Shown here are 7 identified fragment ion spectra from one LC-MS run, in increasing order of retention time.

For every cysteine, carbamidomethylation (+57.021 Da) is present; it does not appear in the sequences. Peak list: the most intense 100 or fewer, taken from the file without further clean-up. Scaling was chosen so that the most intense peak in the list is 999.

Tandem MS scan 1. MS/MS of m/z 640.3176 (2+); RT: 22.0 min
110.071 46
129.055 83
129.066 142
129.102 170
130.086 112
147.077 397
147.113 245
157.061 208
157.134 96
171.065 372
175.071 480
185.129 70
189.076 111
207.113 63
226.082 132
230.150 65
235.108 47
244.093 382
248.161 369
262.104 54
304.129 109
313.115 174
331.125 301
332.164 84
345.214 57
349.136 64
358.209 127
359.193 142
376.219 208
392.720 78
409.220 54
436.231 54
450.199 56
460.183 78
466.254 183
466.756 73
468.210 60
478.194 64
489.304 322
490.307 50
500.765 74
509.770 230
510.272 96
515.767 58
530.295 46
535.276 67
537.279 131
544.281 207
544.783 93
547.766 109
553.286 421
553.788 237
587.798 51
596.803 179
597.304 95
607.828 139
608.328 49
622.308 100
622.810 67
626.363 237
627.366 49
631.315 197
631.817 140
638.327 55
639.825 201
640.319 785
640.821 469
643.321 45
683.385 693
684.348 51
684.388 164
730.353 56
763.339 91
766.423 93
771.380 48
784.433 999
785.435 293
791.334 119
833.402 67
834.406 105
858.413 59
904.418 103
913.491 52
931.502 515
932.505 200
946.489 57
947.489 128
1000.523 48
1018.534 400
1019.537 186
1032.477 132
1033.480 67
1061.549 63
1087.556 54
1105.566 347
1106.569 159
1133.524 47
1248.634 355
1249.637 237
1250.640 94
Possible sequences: {"SSSSFTGHLQTK": "99%"}
Annotation:
110.071,immonium H
129.102,y_1-H2O
130.086,y_1-NH3
147.077,a_2
147.113,y_1
157.061,b_2-H2O
175.071,b_2
207.113,int SF-CO
230.150,y_2-H2O
235.108,int SF
244.093,b_3-H2O
248.161,y_2
262.104,b_3
331.125,b_4-H2O
349.136,b_4
358.209,y_3-H2O
359.193,y_3-NH3
376.219,y_3
392.720,y_7 2+
409.220,int TGHL
436.231,int GHLQ
466.254,y_8 2+
466.756,y_8 2+ M+1
478.194,b_5-H2O
489.304,y_4
490.307,y_4 M+1
500.765,y_9-H2O 2+
509.770,y_9 2+
510.272,y_9 2+ M+1
544.281,y_10-H2O 2+
544.783,y_10-H2O 2+ M+1
553.286,y_10 2+
553.788,y_10 2+ M+1
587.798,y_11-H2O 2+
596.803,y_11 2+
597.304,y_11 2+ M+1
626.363,y_5
627.366,y_5 M+1
631.315,precursor-H2O 2+
631.817,precursor-H2O 2+ M+1
640.319,precursor 2+
640.821,precursor 2+ M+1
683.385,y_6
684.388,y_6 M+1
763.339,a_8
766.423,y_7-H2O
784.433,y_7
785.435,y_7 M+1
791.334,b_8
904.418,b_9
913.491,y_8-H2O
931.502,y_8
932.505,y_8 M+1
1000.523,y_9-H2O
1018.534,y_9
1019.537,y_9 M+1
1032.477,b_10
1033.480,b_10 M+1
1087.556,y_10-H2O
1105.566,y_10
1106.569,y_10 M+1
1133.524,b_11

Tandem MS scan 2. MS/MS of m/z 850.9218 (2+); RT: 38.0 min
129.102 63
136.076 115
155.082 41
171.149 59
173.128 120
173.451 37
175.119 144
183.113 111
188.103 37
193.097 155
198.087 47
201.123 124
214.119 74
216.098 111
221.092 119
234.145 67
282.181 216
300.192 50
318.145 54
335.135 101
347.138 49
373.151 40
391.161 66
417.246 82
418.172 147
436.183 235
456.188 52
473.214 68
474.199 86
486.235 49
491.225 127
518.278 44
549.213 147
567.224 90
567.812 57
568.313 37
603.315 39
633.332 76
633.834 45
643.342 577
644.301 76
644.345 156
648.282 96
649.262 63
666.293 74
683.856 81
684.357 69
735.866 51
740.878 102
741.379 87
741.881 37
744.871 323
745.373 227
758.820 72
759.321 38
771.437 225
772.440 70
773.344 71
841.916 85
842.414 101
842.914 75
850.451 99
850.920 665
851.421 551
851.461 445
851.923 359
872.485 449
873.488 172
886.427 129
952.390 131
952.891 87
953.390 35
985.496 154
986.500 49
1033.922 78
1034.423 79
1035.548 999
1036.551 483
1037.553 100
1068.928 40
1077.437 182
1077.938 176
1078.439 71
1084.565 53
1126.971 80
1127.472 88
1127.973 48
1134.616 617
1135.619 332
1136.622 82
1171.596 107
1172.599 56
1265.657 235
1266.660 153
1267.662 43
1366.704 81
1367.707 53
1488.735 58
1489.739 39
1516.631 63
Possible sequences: {"GYNTMVYTKPEIER": "99%"}
Annotation:
136.076,immonium Y
175.119,y_1
188.103,int NT-CO
193.097,a_2
198.087,int NT-H2O
216.098,int NT
221.092,b_2
335.135,b_3
347.138,int NTM
417.246,y_3
418.172,b_4-H2O
436.183,b_4
518.278,y_8 2+
549.213,b_5-H2O
567.224,b_5
567.812,y_9 2+
568.313,y_9 2+ M+1
633.332,y_10 2+
633.834,y_10 2+ M+1
643.342,y_5
644.345,y_5 M+1
648.282,b_6-H2O
649.262,b_6-NH3
666.293,b_6
683.856,y_11 2+
684.357,y_11 2+ M+1
740.878,y_12 2+
741.379,y_12 2+ M+1
741.881,y_12 2+ M+2
771.437,y_6
772.440,y_6 M+1
841.916,precursor-H2O 2+
842.414,precursor-NH3 2+
842.914,precursor-NH3 2+ M+1
850.920,precursor 2+
851.421,precursor 2+ M+1
851.923,precursor 2+ M+2
872.485,y_7
873.488,y_7 M+1
1035.548,y_8
1036.551,y_8 M+1
1037.553,y_8 M+2
1134.616,y_9
1135.619,y_9 M+1
1136.622,y_9 M+2
1265.657,y_10
1266.660,y_10 M+1
1267.662,y_10 M+2
1366.704,y_11
1367.707,y_11 M+1

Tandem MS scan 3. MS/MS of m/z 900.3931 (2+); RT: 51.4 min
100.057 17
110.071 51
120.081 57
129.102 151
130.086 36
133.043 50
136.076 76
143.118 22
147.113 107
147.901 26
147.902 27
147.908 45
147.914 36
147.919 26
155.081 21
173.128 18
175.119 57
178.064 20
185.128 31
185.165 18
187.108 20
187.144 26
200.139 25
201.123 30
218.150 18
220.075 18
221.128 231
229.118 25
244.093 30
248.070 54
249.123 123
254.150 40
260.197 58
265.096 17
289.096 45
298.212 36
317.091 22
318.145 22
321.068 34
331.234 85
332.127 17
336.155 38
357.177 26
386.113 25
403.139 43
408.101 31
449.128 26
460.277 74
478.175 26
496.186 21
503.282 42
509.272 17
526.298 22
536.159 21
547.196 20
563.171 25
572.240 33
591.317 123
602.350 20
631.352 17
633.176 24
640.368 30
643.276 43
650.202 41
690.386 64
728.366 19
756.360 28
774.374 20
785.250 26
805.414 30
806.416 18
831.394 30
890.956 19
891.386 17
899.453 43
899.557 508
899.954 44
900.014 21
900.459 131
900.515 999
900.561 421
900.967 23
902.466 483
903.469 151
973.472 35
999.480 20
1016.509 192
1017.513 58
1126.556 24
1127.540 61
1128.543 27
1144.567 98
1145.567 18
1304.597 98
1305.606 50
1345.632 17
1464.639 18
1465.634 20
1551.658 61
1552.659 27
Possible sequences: {"TFSCCQNPDVMEALK": "99%"}
Annotation:
120.081,immonium F
129.102,y_1-H2O
130.086,y_1-NH3
133.043,immonium C(cam)
147.113,y_1
185.128,int AL
220.075,int SC-CO
221.128,a_2
248.070,int SC
249.123,b_2
260.197,y_2
289.096,int CQ
318.145,b_3-H2O
321.068,int CC
331.234,y_3
332.127,int MEA
336.155,b_3
403.139,int CQN
408.101,int SCC
449.128,int CCQ
460.277,y_4
478.175,b_4-H2O
496.186,b_4
536.159,int SCCQ
563.171,int CCQN
572.240,int PDVME
591.317,y_5
643.276,int PDVMEA
690.386,y_6
805.414,y_7
806.416,y_7 M+1
891.386,precursor-H2O 2+
902.466,y_8
903.469,y_8 M+1
999.480,y_9-NH3
1016.509,y_9
1017.513,y_9 M+1
1126.556,y_10-H2O
1127.540,y_10-NH3
1128.543,y_10-NH3 M+1
1144.567,y_10
1145.567,y_10 M+1
1304.597,y_11
1305.606,y_11 M+1
1464.639,y_12
1465.634,y_12 M+1
1551.658,y_13
1552.659,y_13 M+1

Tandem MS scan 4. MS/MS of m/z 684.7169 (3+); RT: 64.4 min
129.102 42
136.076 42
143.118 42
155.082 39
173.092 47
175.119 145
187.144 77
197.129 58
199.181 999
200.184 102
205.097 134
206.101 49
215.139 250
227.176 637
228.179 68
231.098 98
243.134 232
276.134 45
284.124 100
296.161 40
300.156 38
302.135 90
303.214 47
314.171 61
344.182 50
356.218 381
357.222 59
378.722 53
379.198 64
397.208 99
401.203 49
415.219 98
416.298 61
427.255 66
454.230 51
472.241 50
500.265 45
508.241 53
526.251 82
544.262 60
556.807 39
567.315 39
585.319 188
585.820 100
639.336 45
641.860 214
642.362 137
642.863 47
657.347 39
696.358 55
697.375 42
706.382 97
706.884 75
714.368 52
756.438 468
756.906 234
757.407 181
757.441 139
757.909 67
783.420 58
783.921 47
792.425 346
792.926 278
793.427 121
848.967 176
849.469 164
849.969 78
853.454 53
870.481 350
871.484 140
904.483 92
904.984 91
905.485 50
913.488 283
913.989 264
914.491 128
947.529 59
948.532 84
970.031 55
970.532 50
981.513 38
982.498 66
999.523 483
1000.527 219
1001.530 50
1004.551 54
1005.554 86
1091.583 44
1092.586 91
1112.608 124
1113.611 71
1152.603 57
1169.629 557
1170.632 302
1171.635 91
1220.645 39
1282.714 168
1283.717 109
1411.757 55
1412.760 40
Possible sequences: {"LLEIATELGIENPNELKR": "99%"}
Annotation:
155.082,int AT-H2O
173.092,int AT
175.119,y_1
199.181,a_2
200.184,a_2 M+1
215.139,int LE-CO
227.176,b_2
228.179,b_2 M+1
231.098,int TE
243.134,int LE
284.124,int ATE-H2O
296.161,int EIA-H2O
300.156,int ELG
302.135,int ATE
303.214,y_2
314.171,int EIA
344.182,int TEL
356.218,b_3
357.222,b_3 M+1
378.722,y_6 2+
401.203,int TELG
415.219,int EIAT
416.298,y_3
427.255,int LEIA
454.230,int IENP
500.265,y_8 2+
556.807,y_9 2+
585.319,y_10 2+
585.820,y_10 2+ M+1
641.860,y_11 2+
642.362,y_11 2+ M+1
642.863,y_11 2+ M+2
697.375,y_12-H2O 2+
706.382,y_12 2+
706.884,y_12 2+ M+1
756.438,y_6
756.906,y_13 2+
757.407,y_13 2+ M+1
757.441,y_6 M+1
757.909,y_13 2+ M+2
783.420,y_14-H2O 2+
783.921,y_14-H2O 2+ M+1
792.425,y_14 2+
792.926,y_14 2+ M+1
793.427,y_14 2+ M+2
848.967,y_15 2+
849.469,y_15 2+ M+1
849.969,y_15 2+ M+2
853.454,y_7-NH3
870.481,y_7
871.484,y_7 M+1
904.483,y_16-H2O 2+
904.984,y_16-H2O 2+ M+1
905.485,y_16-H2O 2+ M+2
913.488,y_16 2+
913.989,y_16 2+ M+1
914.491,y_16 2+ M+2
970.031,y_17 2+
970.532,y_17 2+ M+1
981.513,y_8-H2O
982.498,y_8-NH3
999.523,y_8
1000.527,y_8 M+1
1001.530,y_8 M+2
1112.608,y_9
1113.611,y_9 M+1
1152.603,y_10-NH3
1169.629,y_10
1170.632,y_10 M+1
1171.635,y_10 M+2
1282.714,y_11
1283.717,y_11 M+1
1411.757,y_12
1412.760,y_12 M+1

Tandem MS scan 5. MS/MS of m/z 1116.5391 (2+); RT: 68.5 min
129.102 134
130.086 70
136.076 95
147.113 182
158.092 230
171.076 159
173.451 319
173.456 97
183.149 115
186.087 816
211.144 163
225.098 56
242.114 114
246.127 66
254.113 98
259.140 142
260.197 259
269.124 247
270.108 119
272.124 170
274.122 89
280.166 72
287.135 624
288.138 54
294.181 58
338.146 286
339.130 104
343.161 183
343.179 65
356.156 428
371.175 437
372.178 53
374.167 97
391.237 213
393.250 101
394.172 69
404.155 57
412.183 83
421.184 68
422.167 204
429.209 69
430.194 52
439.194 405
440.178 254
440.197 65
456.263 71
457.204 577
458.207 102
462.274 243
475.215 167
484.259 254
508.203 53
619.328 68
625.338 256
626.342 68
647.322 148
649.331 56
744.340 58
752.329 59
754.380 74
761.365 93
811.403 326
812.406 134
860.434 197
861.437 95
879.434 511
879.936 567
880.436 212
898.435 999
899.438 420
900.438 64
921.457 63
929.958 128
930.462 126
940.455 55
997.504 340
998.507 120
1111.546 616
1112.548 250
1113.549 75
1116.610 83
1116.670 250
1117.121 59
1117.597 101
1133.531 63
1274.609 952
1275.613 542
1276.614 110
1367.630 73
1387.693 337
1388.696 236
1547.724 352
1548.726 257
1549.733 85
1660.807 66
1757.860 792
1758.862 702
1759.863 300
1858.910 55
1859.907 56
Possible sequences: {"NATSTPLCIYNVSGEYAMLK": "99%"}
Annotation:
129.102,y_1-H2O
130.086,y_1-NH3
136.076,immonium Y
147.113,y_1
158.092,a_2
183.149,int PL-CO
186.087,b_2
211.144,int PL
246.127,int LC-CO
259.140,a_3
260.197,y_2
269.124,b_3-H2O
270.108,b_3-NH3
274.122,int LC
287.135,b_3
288.138,b_3 M+1
356.156,b_4-H2O
371.175,int PLC
372.178,int PLC M+1
374.167,b_4
391.237,y_3
457.204,b_5-H2O
458.207,b_5-H2O M+1
462.274,y_4
475.215,b_5
484.259,int PLCI
625.338,y_5
626.342,y_5 M+1
647.322,int PLCIY
754.380,y_6
761.365,int PLCIYN
811.403,y_7
812.406,y_7 M+1
879.434,y_15 2+
879.936,y_15 2+ M+1
880.436,y_15 2+ M+2
898.435,y_8
899.438,y_8 M+1
900.438,y_8 M+2
929.958,y_16 2+
930.462,y_16 2+ M+1
940.455,b_9-H2O
997.504,y_9
998.507,y_9 M+1
1111.546,y_10
1112.548,y_10 M+1
1113.549,y_10 M+2
1274.609,y_11
1275.613,y_11 M+1
1276.614,y_11 M+2
1387.693,y_12
1388.696,y_12 M+1
1547.724,y_13
1548.726,y_13 M+1
1549.733,y_13 M+2
1660.807,y_14
1757.860,y_15
1758.862,y_15 M+1
1759.863,y_15 M+2
1858.910,y_16
1859.907,y_16 M+1

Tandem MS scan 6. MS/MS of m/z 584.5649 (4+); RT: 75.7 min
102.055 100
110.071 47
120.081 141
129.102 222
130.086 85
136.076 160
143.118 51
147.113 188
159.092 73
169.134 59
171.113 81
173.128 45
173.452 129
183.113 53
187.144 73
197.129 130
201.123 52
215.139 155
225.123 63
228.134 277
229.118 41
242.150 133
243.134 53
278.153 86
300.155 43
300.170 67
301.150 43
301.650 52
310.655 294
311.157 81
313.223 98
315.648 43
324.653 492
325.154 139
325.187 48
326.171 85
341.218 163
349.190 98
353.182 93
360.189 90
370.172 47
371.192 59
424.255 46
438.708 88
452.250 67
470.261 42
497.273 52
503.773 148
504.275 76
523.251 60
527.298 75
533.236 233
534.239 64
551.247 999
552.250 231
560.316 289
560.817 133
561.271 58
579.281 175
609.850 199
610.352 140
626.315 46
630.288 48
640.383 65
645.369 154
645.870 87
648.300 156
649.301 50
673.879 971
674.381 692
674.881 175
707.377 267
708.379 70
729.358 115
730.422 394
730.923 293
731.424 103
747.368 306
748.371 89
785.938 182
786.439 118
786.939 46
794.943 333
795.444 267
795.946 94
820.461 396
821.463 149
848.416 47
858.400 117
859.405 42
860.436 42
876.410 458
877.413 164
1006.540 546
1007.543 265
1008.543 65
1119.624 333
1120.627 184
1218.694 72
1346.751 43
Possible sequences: {"DGKSYPVELGAVLWLKTEAMK": "99%"}
Annotation:
102.055,immonium E
129.102,y_1-H2O
130.086,y_1-NH3
136.076,immonium Y
143.118,int LG-CO
147.113,y_1
159.092,immonium W
169.134,int PV-CO
171.113,int LG
197.129,int PV
201.123,int VE-CO
215.139,int EL-CO
225.123,int EL-H2O
228.134,int GAV
229.118,int VE
242.150,int LGA
243.134,int EL
278.153,y_2
300.155,int ELG
300.170,int LW
301.150,b_3
315.648,b_6-H2O 2+
324.653,b_6 2+
325.154,b_6 2+ M+1
326.171,int PVE
341.218,int LGAV
349.190,y_3
360.189,int YPV
370.172,b_4-H2O
371.192,int ELGA
438.708,b_8 2+
503.773,y_8 2+
504.275,y_8 2+ M+1
523.251,a_5
533.236,b_5-H2O
534.239,b_5-H2O M+1
551.247,b_5
552.250,b_5 M+1
560.316,y_9 2+
560.817,y_9 2+ M+1
561.271,y_5-H2O
579.281,y_5
609.850,y_10 2+
610.352,y_10 2+ M+1
630.288,b_6-H2O
645.369,y_11 2+
645.870,y_11 2+ M+1
648.300,b_6
649.301,b_6 M+1
673.879,y_12 2+
674.381,y_12 2+ M+1
674.881,y_12 2+ M+2
707.377,y_6
708.379,y_6 M+1
729.358,b_7-H2O
730.422,y_13 2+
730.923,y_13 2+ M+1
731.424,y_13 2+ M+2
747.368,b_7
748.371,b_7 M+1
785.938,y_14-H2O 2+
786.439,y_14-H2O 2+ M+1
786.939,y_14-H2O 2+ M+2
794.943,y_14 2+
795.444,y_14 2+ M+1
795.946,y_14 2+ M+2
820.461,y_7
821.463,y_7 M+1
848.416,a_8
858.400,b_8-H2O
859.405,b_8-H2O M+1
876.410,b_8
877.413,b_8 M+1
1006.540,y_8
1007.543,y_8 M+1
1008.543,y_8 M+2
1119.624,y_9
1120.627,y_9 M+1
1218.694,y_10
1346.751,y_12

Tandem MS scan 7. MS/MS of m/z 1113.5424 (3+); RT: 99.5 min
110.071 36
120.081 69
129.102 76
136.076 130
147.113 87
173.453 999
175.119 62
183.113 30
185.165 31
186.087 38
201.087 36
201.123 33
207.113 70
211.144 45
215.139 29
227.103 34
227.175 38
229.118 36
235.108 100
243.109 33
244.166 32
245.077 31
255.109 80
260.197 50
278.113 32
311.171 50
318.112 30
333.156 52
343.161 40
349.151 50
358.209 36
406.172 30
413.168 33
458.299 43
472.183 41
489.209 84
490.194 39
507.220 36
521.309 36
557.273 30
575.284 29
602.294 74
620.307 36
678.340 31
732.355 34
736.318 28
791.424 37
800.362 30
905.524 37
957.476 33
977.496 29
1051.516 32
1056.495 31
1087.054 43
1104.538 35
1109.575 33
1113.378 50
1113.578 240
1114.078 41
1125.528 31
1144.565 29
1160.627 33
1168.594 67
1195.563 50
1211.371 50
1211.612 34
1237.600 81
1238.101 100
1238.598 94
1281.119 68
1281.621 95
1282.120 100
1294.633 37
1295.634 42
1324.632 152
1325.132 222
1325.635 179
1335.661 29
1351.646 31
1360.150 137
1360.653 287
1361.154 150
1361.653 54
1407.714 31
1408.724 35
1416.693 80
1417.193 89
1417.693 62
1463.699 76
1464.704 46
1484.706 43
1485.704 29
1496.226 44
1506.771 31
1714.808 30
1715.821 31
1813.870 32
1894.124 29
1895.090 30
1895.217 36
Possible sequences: {"AYNGTIASSGEDFIVVMVADDYDRIDNFLK": "90%"}
Annotation:
120.081,immonium F
129.102,y_1-H2O
136.076,immonium Y
147.113,y_1
207.113,a_2
235.108,b_2
260.197,y_2
343.161,int IDN
349.151,b_3
406.172,b_4
489.209,b_5-H2O
490.194,b_5-NH3
507.220,b_5
521.309,y_4
602.294,b_6-H2O
620.307,b_6
905.524,y_7
1087.054,y_18 2+
1144.565,y_19 2+
1237.600,y_21 2+
1238.101,y_21 2+ M+1
1238.598,y_21 2+ M+2
1281.119,y_22 2+
1281.621,y_22 2+ M+1
1282.120,y_22 2+ M+2
1324.632,y_23 2+
1325.132,y_23 2+ M+1
1325.635,y_23 2+ M+2
1351.646,y_24-NH3 2+
1360.150,y_24 2+
1360.653,y_24 2+ M+1
1361.154,y_24 2+ M+2
1361.653,y_24 2+ M+3
1416.693,y_25 2+
1417.193,y_25 2+ M+1
1417.693,y_25 2+ M+2
1484.706,y_12
1485.704,y_12 M+1
1714.808,y_14
1715.821,y_14 M+1
1813.870,y_15

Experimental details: Organisms in this study: Sulfurospirillum multivorans and Sulfurospirillum cavolei NBRC 109482. Conditions of this sample: material: cells; extract: crude extract, short SDS gel cleanup. Proteins were cut into peptides with trypsin. Run on Orbitrap Fusion, fragmented with HCD.